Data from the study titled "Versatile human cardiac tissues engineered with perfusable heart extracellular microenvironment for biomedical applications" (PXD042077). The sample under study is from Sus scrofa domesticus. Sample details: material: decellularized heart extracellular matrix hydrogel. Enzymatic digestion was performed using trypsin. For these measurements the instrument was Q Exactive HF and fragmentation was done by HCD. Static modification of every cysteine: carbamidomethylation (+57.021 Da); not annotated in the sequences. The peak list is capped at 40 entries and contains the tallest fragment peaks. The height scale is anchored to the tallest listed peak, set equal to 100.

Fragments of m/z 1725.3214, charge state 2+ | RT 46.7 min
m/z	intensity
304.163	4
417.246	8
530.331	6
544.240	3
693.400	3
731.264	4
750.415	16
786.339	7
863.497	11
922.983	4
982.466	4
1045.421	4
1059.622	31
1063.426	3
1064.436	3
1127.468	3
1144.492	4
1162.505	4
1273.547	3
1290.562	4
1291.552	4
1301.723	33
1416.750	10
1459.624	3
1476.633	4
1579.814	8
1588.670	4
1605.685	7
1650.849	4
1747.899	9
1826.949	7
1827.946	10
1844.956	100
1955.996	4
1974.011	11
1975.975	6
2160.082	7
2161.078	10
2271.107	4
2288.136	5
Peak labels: [(304.163, "y2 +ER"), (417.246, "y3 +L"), (530.331, "y4 +I"), (693.400, "y5 +Y"), (750.415, "y6 +G"), (863.497, "y7 +L"), (1059.622, "y9 +PV"), (1301.723, "y12 +GGQ"), (1416.750, "y13 +D"), (1579.814, "y14 +Y"), (1650.849, "y15 +A"), (1747.899, "y16 +P"), (1844.956, "y17 +P"), (922.983, "y17^2"), (1974.011, "y18 +E"), (2160.082, "y19 +W"), (2288.136, "y20 +Q"), (1162.505, "b11"), (1290.562, "b12 +Q"), (1476.633, "b13 +W"), (1605.685, "b14 +E"), (1826.949, "y17-H2O"), (1955.996, "y18-H2O"), (2271.107, "y20-NH3"), (1045.421, "b10-H2O"), (1144.492, "b11-H2O"), (1273.547, "b12-NH3"), (1459.624, "b13-NH3"), (1588.670, "b14-NH3"), (544.240, "PPAYD internal"), (1827.946, "y17-H2O M+1"), (2161.078, "y19 M+1")]
Peptide candidates:
#1 ISNVGEDSCTVQWEPPAYDGGQPVLGYILER 99%
PTMs: only the fixed ones; Chemical formula: C152H229N39O51S; Calculated mass: 3448.6245 Da; Precursor error: +1.1 ppm; Cleavages seen: 16 of 30; Order not shown by the fragments: I1-V11, G20-Q22, P23-V24, E30-R31